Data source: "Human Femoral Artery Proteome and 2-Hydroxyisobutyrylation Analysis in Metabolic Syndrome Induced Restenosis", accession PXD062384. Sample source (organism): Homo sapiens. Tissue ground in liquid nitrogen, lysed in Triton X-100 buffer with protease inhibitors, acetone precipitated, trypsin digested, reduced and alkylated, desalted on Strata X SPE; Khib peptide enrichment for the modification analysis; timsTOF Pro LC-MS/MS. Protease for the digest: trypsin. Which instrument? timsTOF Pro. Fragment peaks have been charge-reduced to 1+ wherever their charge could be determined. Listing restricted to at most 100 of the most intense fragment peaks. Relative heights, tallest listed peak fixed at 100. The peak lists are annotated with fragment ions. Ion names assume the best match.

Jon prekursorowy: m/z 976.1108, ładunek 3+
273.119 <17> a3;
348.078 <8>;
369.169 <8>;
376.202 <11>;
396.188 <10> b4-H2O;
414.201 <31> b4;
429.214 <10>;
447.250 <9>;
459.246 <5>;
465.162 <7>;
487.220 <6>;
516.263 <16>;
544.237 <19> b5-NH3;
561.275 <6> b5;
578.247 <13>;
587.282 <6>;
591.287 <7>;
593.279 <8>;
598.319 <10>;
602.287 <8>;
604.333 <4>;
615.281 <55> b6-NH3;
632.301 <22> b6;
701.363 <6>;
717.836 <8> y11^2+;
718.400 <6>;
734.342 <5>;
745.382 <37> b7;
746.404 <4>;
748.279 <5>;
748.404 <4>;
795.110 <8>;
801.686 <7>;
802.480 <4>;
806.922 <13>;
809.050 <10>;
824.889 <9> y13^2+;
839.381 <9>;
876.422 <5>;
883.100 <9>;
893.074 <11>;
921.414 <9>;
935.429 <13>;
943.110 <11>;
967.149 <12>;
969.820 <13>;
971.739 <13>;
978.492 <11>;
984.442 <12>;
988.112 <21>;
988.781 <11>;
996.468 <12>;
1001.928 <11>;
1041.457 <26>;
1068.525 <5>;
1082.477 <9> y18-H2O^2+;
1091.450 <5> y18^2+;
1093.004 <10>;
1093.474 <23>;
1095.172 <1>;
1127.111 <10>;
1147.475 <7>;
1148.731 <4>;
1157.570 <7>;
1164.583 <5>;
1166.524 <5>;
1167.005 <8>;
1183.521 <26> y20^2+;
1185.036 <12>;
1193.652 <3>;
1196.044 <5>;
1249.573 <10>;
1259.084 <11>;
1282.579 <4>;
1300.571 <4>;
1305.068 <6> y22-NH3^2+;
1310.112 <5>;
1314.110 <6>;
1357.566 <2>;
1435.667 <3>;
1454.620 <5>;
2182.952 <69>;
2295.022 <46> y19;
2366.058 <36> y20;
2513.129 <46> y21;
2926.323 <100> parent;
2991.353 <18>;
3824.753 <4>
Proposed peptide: GENLFAITDEGMDVPLAMEEWHHER
Match confidence: very likely, 90%
Formula: C127H188N34O42S2
Explained intensity: 42%
Protein: Peptidase inhibitor 16 (PI16, Q6UXB8)
Stretches of unproven order: G1-L4, T8-M12, D13-V14, P15-R25